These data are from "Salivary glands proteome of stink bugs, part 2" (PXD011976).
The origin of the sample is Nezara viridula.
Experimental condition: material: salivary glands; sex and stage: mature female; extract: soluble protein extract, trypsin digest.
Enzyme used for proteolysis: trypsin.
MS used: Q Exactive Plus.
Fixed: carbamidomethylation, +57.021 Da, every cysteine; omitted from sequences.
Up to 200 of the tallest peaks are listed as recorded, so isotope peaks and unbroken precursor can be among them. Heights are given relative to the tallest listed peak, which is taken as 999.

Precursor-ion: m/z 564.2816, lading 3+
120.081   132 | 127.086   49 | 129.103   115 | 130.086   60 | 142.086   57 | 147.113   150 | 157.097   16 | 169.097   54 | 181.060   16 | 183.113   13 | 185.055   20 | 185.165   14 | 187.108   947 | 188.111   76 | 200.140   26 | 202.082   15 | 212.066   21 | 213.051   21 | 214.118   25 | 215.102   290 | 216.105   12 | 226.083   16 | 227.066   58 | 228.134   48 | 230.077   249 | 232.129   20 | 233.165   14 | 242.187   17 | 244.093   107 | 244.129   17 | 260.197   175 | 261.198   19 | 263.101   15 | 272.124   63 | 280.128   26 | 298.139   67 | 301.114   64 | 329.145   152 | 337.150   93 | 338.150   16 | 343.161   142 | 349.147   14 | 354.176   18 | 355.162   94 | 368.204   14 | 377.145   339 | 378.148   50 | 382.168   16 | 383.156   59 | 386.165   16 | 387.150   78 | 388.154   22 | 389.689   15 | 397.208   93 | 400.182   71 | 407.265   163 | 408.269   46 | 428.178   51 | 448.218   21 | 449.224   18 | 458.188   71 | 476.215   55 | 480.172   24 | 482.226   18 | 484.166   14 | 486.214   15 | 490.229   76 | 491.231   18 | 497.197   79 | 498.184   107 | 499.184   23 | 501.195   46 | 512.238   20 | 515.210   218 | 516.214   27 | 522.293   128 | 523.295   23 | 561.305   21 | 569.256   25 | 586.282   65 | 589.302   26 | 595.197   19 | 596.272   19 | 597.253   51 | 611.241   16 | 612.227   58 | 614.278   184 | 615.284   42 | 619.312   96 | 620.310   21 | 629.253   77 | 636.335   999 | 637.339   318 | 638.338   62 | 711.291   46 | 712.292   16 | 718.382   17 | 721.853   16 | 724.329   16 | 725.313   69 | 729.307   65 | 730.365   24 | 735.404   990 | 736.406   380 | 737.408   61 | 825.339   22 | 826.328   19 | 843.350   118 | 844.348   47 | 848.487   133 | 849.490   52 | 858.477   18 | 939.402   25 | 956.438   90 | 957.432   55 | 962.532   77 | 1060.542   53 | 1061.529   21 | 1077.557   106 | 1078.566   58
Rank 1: DVQDGVDNLVNDFLK
Probability correct: 99%
Mods: none
Error: +1.2 ppm
Matched intensity: 84%
Bonds covered: 13 of 14
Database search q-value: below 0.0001
Protein match: Neuropeptide (NEZAVI_LOCUS15768, A0A9P0MZJ6)
Protein positions: 129-143
Organism: Nezara viridula
Residues whose order the peaks leave open: D1-V2
Ions assigned:
  120.081 F immonium
  129.103 y1-H2O
  130.086 y1-NH3
  147.113 y1
  157.097 internal-GV
  187.108 a2
  188.111 a2 M+1
  200.140 internal-VQ-CO
  202.082 internal-DN-CO
  214.118 internal-VN
  215.102 b2
  216.105 b2 M+1
  228.134 internal-VQ
  230.077 internal-DN
  242.187 y2-H2O
  244.093 internal-QD
  260.197 y2
  261.198 y2 M+1
  263.101 internal-DF
  272.124 internal-DGV
  301.114 internal-QDG
  329.145 internal-VDN
  343.161 b3
  368.204 y6^2
  377.145 internal-NDF
  378.148 internal-NDF M+1
  386.165 internal-GVDN
  387.150 internal-DGVD
  388.154 internal-DGVD M+1
  400.182 internal-VQDG
  407.265 y3
  408.269 y3 M+1
  458.188 b4
  476.215 internal-VNDF
  490.229 internal-NDFL
  491.231 internal-NDFL M+1
  497.197 b5-H2O
  498.184 b5-NH3
  499.184 b5-NH3 M+1
  515.210 b5
  516.214 b5 M+1
  522.293 y4
  523.295 y4 M+1
  586.282 a6
  596.272 b6-H2O
  597.253 b6-NH3
  614.278 b6
  615.284 b6 M+1
  619.312 y5-NH3
  620.310 y5-NH3 M+1
  636.335 y5
  637.339 y5 M+1
  638.338 y5 M+2
  711.291 b7-H2O
  712.292 b7-H2O M+1
  718.382 y6-NH3
  729.307 b7
  735.404 y6
  736.406 y6 M+1
  737.408 y6 M+2
  825.339 b8-H2O
  826.328 b8-NH3
  843.350 b8
  844.348 b8 M+1
  848.487 y7
  849.490 y7 M+1
  939.402 b9-NH3
  956.438 b9
  962.532 y8
  1077.557 y9
  1078.566 y9 M+1